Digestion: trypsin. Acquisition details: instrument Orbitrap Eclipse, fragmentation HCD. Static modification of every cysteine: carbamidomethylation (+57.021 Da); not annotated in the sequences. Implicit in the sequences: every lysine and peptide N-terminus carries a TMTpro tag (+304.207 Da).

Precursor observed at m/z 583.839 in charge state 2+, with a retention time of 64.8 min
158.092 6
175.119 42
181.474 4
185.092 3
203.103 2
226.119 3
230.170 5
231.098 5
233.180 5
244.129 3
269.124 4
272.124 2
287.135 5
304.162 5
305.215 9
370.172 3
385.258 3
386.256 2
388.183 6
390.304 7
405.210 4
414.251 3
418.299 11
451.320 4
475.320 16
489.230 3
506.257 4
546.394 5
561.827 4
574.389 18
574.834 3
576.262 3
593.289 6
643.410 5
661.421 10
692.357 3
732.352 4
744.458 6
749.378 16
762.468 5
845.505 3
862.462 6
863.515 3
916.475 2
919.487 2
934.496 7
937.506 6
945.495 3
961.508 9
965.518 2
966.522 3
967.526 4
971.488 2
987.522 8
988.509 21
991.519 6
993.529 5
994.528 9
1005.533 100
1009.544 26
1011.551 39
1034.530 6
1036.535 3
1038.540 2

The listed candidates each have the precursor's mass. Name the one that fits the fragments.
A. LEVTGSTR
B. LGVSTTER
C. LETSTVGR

B, i.e. LGVSTTER. The number of matched b and y ions is 3 for A, 13 for B and 3 for C.

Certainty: 99%
Fragment matches: {"y1-NH3": 158.092, "y1": 175.119, "GVS-H2O internal": 226.119, "GVS internal": 244.129, "y2-NH3": 287.135, "y2": 304.162, "tag ion": 305.215, "y3-NH3": 388.183, "a1": 390.304, "y3": 405.210, "b1": 418.299, "b2": 475.320, "y4-NH3": 489.230, "y4": 506.257, "a3": 546.394, "b3": 574.389, "precursor-H2O 2+": 574.834, "y5-NH3": 576.262, "y5": 593.289, "b4-H2O": 643.410, "b4": 661.421, "y6": 692.357, "y7-NH3": 732.352, "b5-H2O": 744.458, "y7": 749.378, "b5": 762.468, "b6-H2O": 845.505, "b6": 863.515}